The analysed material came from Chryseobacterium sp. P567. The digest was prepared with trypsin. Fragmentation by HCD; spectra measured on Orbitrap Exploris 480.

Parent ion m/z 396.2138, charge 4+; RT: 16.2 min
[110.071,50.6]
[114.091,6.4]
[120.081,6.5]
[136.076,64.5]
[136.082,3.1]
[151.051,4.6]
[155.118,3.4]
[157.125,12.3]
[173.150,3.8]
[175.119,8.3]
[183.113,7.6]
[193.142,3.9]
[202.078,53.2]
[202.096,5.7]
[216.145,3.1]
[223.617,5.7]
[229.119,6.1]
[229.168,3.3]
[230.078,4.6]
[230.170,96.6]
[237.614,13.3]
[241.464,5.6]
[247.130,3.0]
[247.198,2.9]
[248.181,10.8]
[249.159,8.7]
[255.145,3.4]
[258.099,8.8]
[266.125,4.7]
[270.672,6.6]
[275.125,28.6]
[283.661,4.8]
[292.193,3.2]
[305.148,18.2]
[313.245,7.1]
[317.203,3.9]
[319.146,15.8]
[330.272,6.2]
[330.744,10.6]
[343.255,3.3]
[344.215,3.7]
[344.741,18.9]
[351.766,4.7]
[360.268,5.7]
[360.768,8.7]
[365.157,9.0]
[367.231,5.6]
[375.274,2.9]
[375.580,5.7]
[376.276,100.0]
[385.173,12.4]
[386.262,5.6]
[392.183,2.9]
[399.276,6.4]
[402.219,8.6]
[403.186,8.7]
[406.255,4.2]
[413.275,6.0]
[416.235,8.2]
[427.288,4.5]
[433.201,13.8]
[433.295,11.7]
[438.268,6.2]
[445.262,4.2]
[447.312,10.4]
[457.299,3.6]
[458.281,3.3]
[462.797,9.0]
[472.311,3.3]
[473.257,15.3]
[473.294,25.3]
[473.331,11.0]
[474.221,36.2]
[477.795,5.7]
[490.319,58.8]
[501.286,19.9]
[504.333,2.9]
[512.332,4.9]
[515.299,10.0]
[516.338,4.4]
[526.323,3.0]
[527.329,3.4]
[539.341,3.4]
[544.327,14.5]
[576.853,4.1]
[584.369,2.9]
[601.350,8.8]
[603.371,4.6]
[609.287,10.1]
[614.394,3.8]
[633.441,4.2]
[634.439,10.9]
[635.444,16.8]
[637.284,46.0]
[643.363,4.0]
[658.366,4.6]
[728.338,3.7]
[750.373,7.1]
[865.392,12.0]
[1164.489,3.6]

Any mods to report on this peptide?
Yes. Modification entry: a TMT 6/10/11-plex tag on K11.

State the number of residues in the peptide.
Peptide length = 11 residues.

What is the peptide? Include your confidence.
HHQAYIDNLNK[TMT6plex], 0.99

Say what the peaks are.
y1 (376.276), y2 (490.319), b2 (275.125), b3 (403.186), b3++ (202.096), b4 (474.221), b4++ (237.614), b5 (637.284), b5++ (319.146), b6 (750.373), b7 (865.392), b7++ (433.201), y2-H2O (472.311), y2-NH3 (473.294), b3-H2O (385.173), a2 (247.130), a5 (609.287), internal ID (229.119), internal DN (230.078), internal HQ (266.125), internal YID (392.183), imm(H) (110.071), imm(Y) (136.076), tag ion (230.170)